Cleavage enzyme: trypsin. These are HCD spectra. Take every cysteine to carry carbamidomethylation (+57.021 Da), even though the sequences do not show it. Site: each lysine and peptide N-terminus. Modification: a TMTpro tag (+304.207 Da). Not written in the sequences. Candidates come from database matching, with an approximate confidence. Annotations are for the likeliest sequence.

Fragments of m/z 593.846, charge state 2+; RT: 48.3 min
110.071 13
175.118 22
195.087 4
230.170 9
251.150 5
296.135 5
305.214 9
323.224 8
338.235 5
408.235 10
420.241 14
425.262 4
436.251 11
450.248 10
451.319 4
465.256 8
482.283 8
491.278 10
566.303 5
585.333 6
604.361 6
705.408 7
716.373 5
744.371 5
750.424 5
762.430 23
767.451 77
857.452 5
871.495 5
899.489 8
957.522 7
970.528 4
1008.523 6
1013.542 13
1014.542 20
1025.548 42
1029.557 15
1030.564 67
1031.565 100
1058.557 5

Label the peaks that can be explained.
175.12 (y1); 425.26 (y3); 482.28 (y4); 767.45 (y7); 420.24 (b1); 491.28 (b2); 604.36 (b3); 705.41 (b4); 762.43 (b5); 899.49 (b6); 450.25 (b6(2+)); 408.24 (y3-NH3); 465.26 (y4-NH3); 566.30 (y5-NH3); 750.42 (y7-NH3); 871.50 (a6); 585.33 (parent-NH3(2+)); 296.14 (int TGH); 110.07 (immonium H); 305.21 (intact tag)

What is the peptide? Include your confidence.
DALTGHLR, 99%